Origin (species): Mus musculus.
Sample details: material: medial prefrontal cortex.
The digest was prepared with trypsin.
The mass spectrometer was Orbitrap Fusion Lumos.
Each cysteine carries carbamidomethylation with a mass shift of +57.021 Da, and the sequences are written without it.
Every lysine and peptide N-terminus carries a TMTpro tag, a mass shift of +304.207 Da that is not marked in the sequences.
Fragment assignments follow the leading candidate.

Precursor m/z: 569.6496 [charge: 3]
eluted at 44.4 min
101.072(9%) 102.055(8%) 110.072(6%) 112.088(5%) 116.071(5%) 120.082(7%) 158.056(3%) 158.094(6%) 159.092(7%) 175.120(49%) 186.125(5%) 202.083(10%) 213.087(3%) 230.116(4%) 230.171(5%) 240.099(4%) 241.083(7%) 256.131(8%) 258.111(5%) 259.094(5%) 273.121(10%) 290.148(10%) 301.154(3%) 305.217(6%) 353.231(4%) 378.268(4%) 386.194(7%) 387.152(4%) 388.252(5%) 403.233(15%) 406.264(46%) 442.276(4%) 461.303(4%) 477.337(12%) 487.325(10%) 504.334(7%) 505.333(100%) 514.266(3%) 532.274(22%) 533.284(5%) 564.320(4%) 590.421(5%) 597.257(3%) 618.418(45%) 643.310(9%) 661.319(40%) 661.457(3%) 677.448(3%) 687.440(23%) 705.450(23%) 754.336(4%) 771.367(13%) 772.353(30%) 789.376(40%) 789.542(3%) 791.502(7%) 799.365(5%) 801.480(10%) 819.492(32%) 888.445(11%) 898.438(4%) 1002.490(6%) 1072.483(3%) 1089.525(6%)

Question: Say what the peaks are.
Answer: 101.072 (imm. Q); 102.055 (imm. E); 112.088 (imm. R-NH3); 158.094 (y1-NH3); 175.120 (y1); 202.083 (int(SN)); 230.116 (int(QE-CO)); 240.099 (int(QE-H2O)); 241.083 (int(EE-H2O)); 258.111 (int(QE)); 259.094 (int(EE)); 273.121 (y2-NH3); 290.148 (y2); 301.154 (int(SNV)); 305.217 (tag ion); 378.268 (a1); 387.152 (int(QEE)); 403.233 (y3); 406.264 (b1); 477.337 (a2); 487.325 (b2-H2O); 505.333 (b2); 514.266 (y4-H2O); 532.274 (y4); 590.421 (a3); 618.418 (b3); 643.310 (y5-H2O); 661.319 (y5); 687.440 (b4-H2O); 705.450 (b4); 771.367 (y6-H2O); 772.353 (y6-NH3); 789.376 (y6); 791.502 (a5); 801.480 (b5-H2O); 819.492 (b5); 888.445 (y7); 1002.490 (y8); 1089.525 (y9)

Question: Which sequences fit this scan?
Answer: {"TVLSNVQEELDR": 0.99}

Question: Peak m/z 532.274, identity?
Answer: You are looking at y4 at m/z 532.274, which corresponds to the last 4 residues (ELDR), charge 1+.